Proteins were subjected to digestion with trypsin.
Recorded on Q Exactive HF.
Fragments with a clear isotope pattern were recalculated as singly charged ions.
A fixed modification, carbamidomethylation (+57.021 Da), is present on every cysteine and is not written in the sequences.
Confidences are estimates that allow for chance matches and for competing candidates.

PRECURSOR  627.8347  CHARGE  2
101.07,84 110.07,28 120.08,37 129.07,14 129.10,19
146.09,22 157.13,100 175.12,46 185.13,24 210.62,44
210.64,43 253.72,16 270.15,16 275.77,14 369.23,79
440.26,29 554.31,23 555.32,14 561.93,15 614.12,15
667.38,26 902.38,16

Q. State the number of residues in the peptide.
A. 11 residues in total.

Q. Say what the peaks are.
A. Q immonium 101.07, a2 157.13, y1 175.12, b2 185.13, y3 369.23, y4 440.26, y5 554.31, y6 667.38

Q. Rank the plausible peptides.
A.
1) AIQQM[Oxidation]LNAPPR 99%